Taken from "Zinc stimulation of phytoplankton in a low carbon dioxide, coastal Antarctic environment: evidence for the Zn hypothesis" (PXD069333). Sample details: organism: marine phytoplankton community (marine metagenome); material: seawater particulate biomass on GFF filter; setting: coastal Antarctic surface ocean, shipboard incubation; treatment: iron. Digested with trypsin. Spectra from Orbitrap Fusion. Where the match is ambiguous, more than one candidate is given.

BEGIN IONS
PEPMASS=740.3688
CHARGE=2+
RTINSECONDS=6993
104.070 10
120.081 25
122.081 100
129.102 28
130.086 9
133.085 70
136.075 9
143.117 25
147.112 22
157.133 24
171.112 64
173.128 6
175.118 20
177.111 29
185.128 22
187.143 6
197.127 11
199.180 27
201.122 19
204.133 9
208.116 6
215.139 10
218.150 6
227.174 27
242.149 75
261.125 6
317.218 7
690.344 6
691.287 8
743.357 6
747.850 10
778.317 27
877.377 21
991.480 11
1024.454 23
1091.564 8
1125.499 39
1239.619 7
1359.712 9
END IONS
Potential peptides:
  GLAITFVSNDEDAK, highly likely, 85%
  GLAITFVSDENDAK, less likely, 15%
Calculated mass: 1478.7253 Da
Stretches of unproven order: G1-L2, F6-V7, N9-D12
Fragment assignments (top candidate): imm. F at 120.081, y1-18 at 129.102, y1-17 at 130.086, a2 at 143.117, y1 at 147.112, int LA-28 at 157.133, b2 at 171.112, int LA at 185.128, int IT-28 at 187.143, int IT-18 at 197.127, y2-17 at 201.122, int IT at 215.139, y2 at 218.150, b3 at 242.149, y6 at 691.287, y7 at 778.317, y9 at 1024.454, y10 at 1125.499